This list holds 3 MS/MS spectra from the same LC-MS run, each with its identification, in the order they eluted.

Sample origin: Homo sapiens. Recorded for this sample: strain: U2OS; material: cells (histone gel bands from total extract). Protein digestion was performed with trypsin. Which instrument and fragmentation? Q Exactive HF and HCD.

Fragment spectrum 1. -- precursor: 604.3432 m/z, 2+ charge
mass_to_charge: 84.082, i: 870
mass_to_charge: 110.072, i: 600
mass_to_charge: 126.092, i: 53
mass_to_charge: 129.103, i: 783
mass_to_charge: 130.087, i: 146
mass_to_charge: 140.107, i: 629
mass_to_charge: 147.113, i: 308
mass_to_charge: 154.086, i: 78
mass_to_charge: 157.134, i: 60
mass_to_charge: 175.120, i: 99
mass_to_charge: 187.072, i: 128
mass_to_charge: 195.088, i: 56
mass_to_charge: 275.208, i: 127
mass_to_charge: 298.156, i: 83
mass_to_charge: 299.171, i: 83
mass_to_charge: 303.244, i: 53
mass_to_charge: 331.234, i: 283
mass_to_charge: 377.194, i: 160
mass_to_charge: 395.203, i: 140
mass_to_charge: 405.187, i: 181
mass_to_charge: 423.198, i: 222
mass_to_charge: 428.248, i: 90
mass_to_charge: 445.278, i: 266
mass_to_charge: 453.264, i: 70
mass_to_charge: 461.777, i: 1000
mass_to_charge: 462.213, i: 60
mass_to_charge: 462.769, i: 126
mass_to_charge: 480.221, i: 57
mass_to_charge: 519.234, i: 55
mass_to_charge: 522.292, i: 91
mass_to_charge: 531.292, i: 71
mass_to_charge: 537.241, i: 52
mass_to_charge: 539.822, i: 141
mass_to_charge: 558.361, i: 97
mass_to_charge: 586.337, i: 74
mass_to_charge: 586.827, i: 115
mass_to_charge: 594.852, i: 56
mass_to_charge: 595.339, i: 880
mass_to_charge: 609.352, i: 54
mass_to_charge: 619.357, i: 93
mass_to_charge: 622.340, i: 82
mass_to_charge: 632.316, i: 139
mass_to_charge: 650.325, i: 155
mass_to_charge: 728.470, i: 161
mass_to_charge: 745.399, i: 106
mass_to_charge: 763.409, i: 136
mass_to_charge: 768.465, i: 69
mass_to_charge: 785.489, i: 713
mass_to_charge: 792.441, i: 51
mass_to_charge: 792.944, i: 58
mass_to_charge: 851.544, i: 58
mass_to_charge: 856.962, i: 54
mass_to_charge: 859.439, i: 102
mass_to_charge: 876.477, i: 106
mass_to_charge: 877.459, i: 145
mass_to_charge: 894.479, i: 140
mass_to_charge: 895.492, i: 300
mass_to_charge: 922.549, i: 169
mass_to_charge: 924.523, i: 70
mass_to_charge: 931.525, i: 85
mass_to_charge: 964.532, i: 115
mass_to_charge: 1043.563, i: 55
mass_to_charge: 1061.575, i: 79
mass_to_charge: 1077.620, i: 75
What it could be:
1. EGVHGGLINK[+56.0262]K	fairly confident, 90%
Peak identities:
mass_to_charge: 84.082, i: 870, assignment: K-NH3 immonium
mass_to_charge: 110.072, i: 600, assignment: H immonium
mass_to_charge: 126.092, i: 53, assignment: n/a
mass_to_charge: 129.103, i: 783, assignment: y1-H2O
mass_to_charge: 130.087, i: 146, assignment: y1-NH3
mass_to_charge: 140.107, i: 629, assignment: n/a
mass_to_charge: 147.113, i: 308, assignment: y1
mass_to_charge: 154.086, i: 78, assignment: n/a
mass_to_charge: 157.134, i: 60, assignment: n/a
mass_to_charge: 175.120, i: 99, assignment: n/a
mass_to_charge: 187.072, i: 128, assignment: b2
mass_to_charge: 195.088, i: 56, assignment: internal HG
mass_to_charge: 275.208, i: 127, assignment: n/a
mass_to_charge: 298.156, i: 83, assignment: n/a
mass_to_charge: 299.171, i: 83, assignment: internal NK[+56.0262]
mass_to_charge: 303.244, i: 53, assignment: n/a
mass_to_charge: 331.234, i: 283, assignment: y2
mass_to_charge: 377.194, i: 160, assignment: n/a
mass_to_charge: 395.203, i: 140, assignment: a4
mass_to_charge: 405.187, i: 181, assignment: b4-H2O
mass_to_charge: 423.198, i: 222, assignment: b4
mass_to_charge: 428.248, i: 90, assignment: y3-NH3
mass_to_charge: 445.278, i: 266, assignment: y3
mass_to_charge: 453.264, i: 70, assignment: y8-NH3^2
mass_to_charge: 461.777, i: 1000, assignment: y8^2
mass_to_charge: 462.213, i: 60, assignment: b5-H2O
mass_to_charge: 462.769, i: 126, assignment: n/a
mass_to_charge: 480.221, i: 57, assignment: b5
mass_to_charge: 519.234, i: 55, assignment: b6-H2O
mass_to_charge: 522.292, i: 91, assignment: n/a
mass_to_charge: 531.292, i: 71, assignment: b10^2
mass_to_charge: 537.241, i: 52, assignment: b6
mass_to_charge: 539.822, i: 141, assignment: y10^2
mass_to_charge: 558.361, i: 97, assignment: y4
mass_to_charge: 586.337, i: 74, assignment: n/a
mass_to_charge: 586.827, i: 115, assignment: n/a
mass_to_charge: 594.852, i: 56, assignment: n/a
mass_to_charge: 595.339, i: 880, assignment: prec-H2O^2
mass_to_charge: 609.352, i: 54, assignment: n/a
mass_to_charge: 619.357, i: 93, assignment: n/a
mass_to_charge: 622.340, i: 82, assignment: n/a
mass_to_charge: 632.316, i: 139, assignment: b7-H2O
mass_to_charge: 650.325, i: 155, assignment: b7
mass_to_charge: 728.470, i: 161, assignment: y6
mass_to_charge: 745.399, i: 106, assignment: b8-H2O
mass_to_charge: 763.409, i: 136, assignment: b8
mass_to_charge: 768.465, i: 69, assignment: y7-NH3
mass_to_charge: 785.489, i: 713, assignment: y7
mass_to_charge: 792.441, i: 51, assignment: n/a
mass_to_charge: 792.944, i: 58, assignment: n/a
mass_to_charge: 851.544, i: 58, assignment: n/a
mass_to_charge: 856.962, i: 54, assignment: n/a
mass_to_charge: 859.439, i: 102, assignment: b9-H2O
mass_to_charge: 876.477, i: 106, assignment: n/a
mass_to_charge: 877.459, i: 145, assignment: b9
mass_to_charge: 894.479, i: 140, assignment: n/a
mass_to_charge: 895.492, i: 300, assignment: n/a
mass_to_charge: 922.549, i: 169, assignment: y8
mass_to_charge: 924.523, i: 70, assignment: n/a
mass_to_charge: 931.525, i: 85, assignment: n/a
mass_to_charge: 964.532, i: 115, assignment: n/a
mass_to_charge: 1043.563, i: 55, assignment: b10-H2O
mass_to_charge: 1061.575, i: 79, assignment: b10
mass_to_charge: 1077.620, i: 75, assignment: n/a

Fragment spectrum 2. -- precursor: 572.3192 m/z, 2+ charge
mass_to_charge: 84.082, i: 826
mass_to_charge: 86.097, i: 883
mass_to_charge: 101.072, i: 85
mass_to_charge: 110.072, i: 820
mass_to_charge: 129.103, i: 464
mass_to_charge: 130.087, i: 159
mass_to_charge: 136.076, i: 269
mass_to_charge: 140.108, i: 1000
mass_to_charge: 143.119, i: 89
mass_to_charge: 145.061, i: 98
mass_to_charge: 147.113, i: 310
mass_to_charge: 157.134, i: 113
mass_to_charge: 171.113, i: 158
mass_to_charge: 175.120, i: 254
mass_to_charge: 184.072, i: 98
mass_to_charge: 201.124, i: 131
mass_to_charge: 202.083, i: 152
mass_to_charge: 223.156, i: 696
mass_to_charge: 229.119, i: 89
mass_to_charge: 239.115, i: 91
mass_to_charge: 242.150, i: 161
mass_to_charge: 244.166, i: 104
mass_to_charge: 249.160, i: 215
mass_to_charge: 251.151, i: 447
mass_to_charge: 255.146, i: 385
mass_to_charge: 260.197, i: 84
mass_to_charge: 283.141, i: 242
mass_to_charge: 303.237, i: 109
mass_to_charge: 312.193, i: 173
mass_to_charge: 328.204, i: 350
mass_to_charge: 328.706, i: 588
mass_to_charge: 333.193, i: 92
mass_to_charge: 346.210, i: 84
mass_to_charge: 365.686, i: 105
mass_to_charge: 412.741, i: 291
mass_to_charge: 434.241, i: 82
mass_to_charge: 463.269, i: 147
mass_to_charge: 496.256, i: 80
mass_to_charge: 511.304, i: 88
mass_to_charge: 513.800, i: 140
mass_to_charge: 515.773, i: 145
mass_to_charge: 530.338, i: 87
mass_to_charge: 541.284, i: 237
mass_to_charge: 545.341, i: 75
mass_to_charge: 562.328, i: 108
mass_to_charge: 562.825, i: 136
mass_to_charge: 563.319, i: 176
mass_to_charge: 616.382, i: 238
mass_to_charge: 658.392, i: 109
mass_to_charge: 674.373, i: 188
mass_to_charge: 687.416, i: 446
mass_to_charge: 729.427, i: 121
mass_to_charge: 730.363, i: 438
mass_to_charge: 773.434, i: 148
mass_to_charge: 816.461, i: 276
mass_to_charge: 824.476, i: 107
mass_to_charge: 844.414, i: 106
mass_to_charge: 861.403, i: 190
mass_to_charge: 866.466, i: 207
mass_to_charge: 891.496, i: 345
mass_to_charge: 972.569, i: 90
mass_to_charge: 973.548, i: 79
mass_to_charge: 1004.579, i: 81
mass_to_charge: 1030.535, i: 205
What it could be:
1. FATHAAALSVR	fairly confident, 90%
Peak identities:
mass_to_charge: 84.082, i: 826, assignment: n/a
mass_to_charge: 86.097, i: 883, assignment: L/I immonium
mass_to_charge: 101.072, i: 85, assignment: n/a
mass_to_charge: 110.072, i: 820, assignment: H immonium
mass_to_charge: 129.103, i: 464, assignment: n/a
mass_to_charge: 130.087, i: 159, assignment: n/a
mass_to_charge: 136.076, i: 269, assignment: n/a
mass_to_charge: 140.108, i: 1000, assignment: n/a
mass_to_charge: 143.119, i: 89, assignment: n/a
mass_to_charge: 145.061, i: 98, assignment: n/a
mass_to_charge: 147.113, i: 310, assignment: n/a
mass_to_charge: 157.134, i: 113, assignment: n/a
mass_to_charge: 171.113, i: 158, assignment: n/a
mass_to_charge: 175.120, i: 254, assignment: y1
mass_to_charge: 184.072, i: 98, assignment: n/a
mass_to_charge: 201.124, i: 131, assignment: n/a
mass_to_charge: 202.083, i: 152, assignment: n/a
mass_to_charge: 223.156, i: 696, assignment: n/a
mass_to_charge: 229.119, i: 89, assignment: n/a
mass_to_charge: 239.115, i: 91, assignment: n/a
mass_to_charge: 242.150, i: 161, assignment: n/a
mass_to_charge: 244.166, i: 104, assignment: n/a
mass_to_charge: 249.160, i: 215, assignment: n/a
mass_to_charge: 251.151, i: 447, assignment: n/a
mass_to_charge: 255.146, i: 385, assignment: n/a
mass_to_charge: 260.197, i: 84, assignment: n/a
mass_to_charge: 283.141, i: 242, assignment: n/a
mass_to_charge: 303.237, i: 109, assignment: n/a
mass_to_charge: 312.193, i: 173, assignment: n/a
mass_to_charge: 328.204, i: 350, assignment: n/a
mass_to_charge: 328.706, i: 588, assignment: n/a
mass_to_charge: 333.193, i: 92, assignment: n/a
mass_to_charge: 346.210, i: 84, assignment: n/a
mass_to_charge: 365.686, i: 105, assignment: n/a
mass_to_charge: 412.741, i: 291, assignment: y8^2
mass_to_charge: 434.241, i: 82, assignment: n/a
mass_to_charge: 463.269, i: 147, assignment: y9^2
mass_to_charge: 496.256, i: 80, assignment: n/a
mass_to_charge: 511.304, i: 88, assignment: n/a
mass_to_charge: 513.800, i: 140, assignment: n/a
mass_to_charge: 515.773, i: 145, assignment: n/a
mass_to_charge: 530.338, i: 87, assignment: n/a
mass_to_charge: 541.284, i: 237, assignment: n/a
mass_to_charge: 545.341, i: 75, assignment: y5
mass_to_charge: 562.328, i: 108, assignment: n/a
mass_to_charge: 562.825, i: 136, assignment: n/a
mass_to_charge: 563.319, i: 176, assignment: prec-H2O^2
mass_to_charge: 616.382, i: 238, assignment: y6
mass_to_charge: 658.392, i: 109, assignment: n/a
mass_to_charge: 674.373, i: 188, assignment: n/a
mass_to_charge: 687.416, i: 446, assignment: y7
mass_to_charge: 729.427, i: 121, assignment: n/a
mass_to_charge: 730.363, i: 438, assignment: n/a
mass_to_charge: 773.434, i: 148, assignment: n/a
mass_to_charge: 816.461, i: 276, assignment: n/a
mass_to_charge: 824.476, i: 107, assignment: y8
mass_to_charge: 844.414, i: 106, assignment: n/a
mass_to_charge: 861.403, i: 190, assignment: n/a
mass_to_charge: 866.466, i: 207, assignment: n/a
mass_to_charge: 891.496, i: 345, assignment: n/a
mass_to_charge: 972.569, i: 90, assignment: n/a
mass_to_charge: 973.548, i: 79, assignment: n/a
mass_to_charge: 1004.579, i: 81, assignment: n/a
mass_to_charge: 1030.535, i: 205, assignment: n/a

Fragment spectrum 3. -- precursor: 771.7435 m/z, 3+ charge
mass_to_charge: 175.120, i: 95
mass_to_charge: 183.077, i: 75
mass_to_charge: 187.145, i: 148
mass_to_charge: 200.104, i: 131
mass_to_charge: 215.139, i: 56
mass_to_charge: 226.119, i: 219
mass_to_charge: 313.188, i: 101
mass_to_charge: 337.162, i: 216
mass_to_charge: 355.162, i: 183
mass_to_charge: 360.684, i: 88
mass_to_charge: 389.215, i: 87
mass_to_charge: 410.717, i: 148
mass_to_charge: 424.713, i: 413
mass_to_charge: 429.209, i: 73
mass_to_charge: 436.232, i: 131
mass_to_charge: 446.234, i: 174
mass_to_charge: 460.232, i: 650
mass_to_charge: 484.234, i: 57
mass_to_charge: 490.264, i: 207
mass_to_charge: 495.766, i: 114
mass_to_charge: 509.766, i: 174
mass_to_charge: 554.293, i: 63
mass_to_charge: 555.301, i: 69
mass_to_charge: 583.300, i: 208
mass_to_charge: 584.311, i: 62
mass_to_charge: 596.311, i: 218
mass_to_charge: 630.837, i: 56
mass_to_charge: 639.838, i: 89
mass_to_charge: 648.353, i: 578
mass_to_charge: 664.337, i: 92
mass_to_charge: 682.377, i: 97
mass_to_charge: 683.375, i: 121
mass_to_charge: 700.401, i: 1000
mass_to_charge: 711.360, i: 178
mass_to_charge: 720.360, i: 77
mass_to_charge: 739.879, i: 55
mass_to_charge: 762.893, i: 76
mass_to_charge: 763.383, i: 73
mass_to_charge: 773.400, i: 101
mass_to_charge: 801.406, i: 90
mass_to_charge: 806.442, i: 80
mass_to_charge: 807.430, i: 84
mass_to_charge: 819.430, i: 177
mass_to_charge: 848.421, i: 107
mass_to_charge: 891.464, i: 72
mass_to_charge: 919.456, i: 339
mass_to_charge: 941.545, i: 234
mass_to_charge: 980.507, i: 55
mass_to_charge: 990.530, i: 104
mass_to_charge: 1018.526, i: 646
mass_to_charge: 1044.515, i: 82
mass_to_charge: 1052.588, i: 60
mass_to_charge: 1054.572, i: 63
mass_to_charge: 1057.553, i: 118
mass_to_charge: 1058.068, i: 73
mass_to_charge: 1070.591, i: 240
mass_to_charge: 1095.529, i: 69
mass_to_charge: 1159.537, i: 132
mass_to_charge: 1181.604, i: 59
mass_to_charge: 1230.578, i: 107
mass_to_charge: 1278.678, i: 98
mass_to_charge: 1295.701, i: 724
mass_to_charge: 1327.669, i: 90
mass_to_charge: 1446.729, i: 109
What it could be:
1. AQHVFQHAVPQEGK[+56.0262]PITNQK	fairly confident, 90%
Peak identities:
mass_to_charge: 175.120, i: 95, assignment: n/a
mass_to_charge: 183.077, i: 75, assignment: b2-NH3
mass_to_charge: 187.145, i: 148, assignment: internal IT-CO
mass_to_charge: 200.104, i: 131, assignment: b2
mass_to_charge: 215.139, i: 56, assignment: internal IT
mass_to_charge: 226.119, i: 219, assignment: internal PQ
mass_to_charge: 313.188, i: 101, assignment: n/a
mass_to_charge: 337.162, i: 216, assignment: b3
mass_to_charge: 355.162, i: 183, assignment: internal PQE
mass_to_charge: 360.684, i: 88, assignment: n/a
mass_to_charge: 389.215, i: 87, assignment: y3
mass_to_charge: 410.717, i: 148, assignment: n/a
mass_to_charge: 424.713, i: 413, assignment: b7^2
mass_to_charge: 429.209, i: 73, assignment: n/a
mass_to_charge: 436.232, i: 131, assignment: b4
mass_to_charge: 446.234, i: 174, assignment: n/a
mass_to_charge: 460.232, i: 650, assignment: b8^2
mass_to_charge: 484.234, i: 57, assignment: internal FQHA
mass_to_charge: 490.264, i: 207, assignment: y4
mass_to_charge: 495.766, i: 114, assignment: n/a
mass_to_charge: 509.766, i: 174, assignment: b9^2
mass_to_charge: 554.293, i: 63, assignment: internal PITNQ
mass_to_charge: 555.301, i: 69, assignment: a5
mass_to_charge: 583.300, i: 208, assignment: b5
mass_to_charge: 584.311, i: 62, assignment: n/a
mass_to_charge: 596.311, i: 218, assignment: n/a
mass_to_charge: 630.837, i: 56, assignment: n/a
mass_to_charge: 639.838, i: 89, assignment: y11-NH3^2
mass_to_charge: 648.353, i: 578, assignment: y11^2
mass_to_charge: 664.337, i: 92, assignment: n/a
mass_to_charge: 682.377, i: 97, assignment: n/a
mass_to_charge: 683.375, i: 121, assignment: y6-NH3
mass_to_charge: 700.401, i: 1000, assignment: y6
mass_to_charge: 711.360, i: 178, assignment: b6
mass_to_charge: 720.360, i: 77, assignment: n/a
mass_to_charge: 739.879, i: 55, assignment: n/a
mass_to_charge: 762.893, i: 76, assignment: n/a
mass_to_charge: 763.383, i: 73, assignment: n/a
mass_to_charge: 773.400, i: 101, assignment: n/a
mass_to_charge: 801.406, i: 90, assignment: n/a
mass_to_charge: 806.442, i: 80, assignment: n/a
mass_to_charge: 807.430, i: 84, assignment: n/a
mass_to_charge: 819.430, i: 177, assignment: n/a
mass_to_charge: 848.421, i: 107, assignment: b7
mass_to_charge: 891.464, i: 72, assignment: a8
mass_to_charge: 919.456, i: 339, assignment: b8
mass_to_charge: 941.545, i: 234, assignment: y8
mass_to_charge: 980.507, i: 55, assignment: n/a
mass_to_charge: 990.530, i: 104, assignment: a9
mass_to_charge: 1018.526, i: 646, assignment: b9
mass_to_charge: 1044.515, i: 82, assignment: n/a
mass_to_charge: 1052.588, i: 60, assignment: n/a
mass_to_charge: 1054.572, i: 63, assignment: n/a
mass_to_charge: 1057.553, i: 118, assignment: n/a
mass_to_charge: 1058.068, i: 73, assignment: n/a
mass_to_charge: 1070.591, i: 240, assignment: y9
mass_to_charge: 1095.529, i: 69, assignment: n/a
mass_to_charge: 1159.537, i: 132, assignment: n/a
mass_to_charge: 1181.604, i: 59, assignment: n/a
mass_to_charge: 1230.578, i: 107, assignment: n/a
mass_to_charge: 1278.678, i: 98, assignment: y11-NH3
mass_to_charge: 1295.701, i: 724, assignment: y11
mass_to_charge: 1327.669, i: 90, assignment: n/a
mass_to_charge: 1446.729, i: 109, assignment: n/a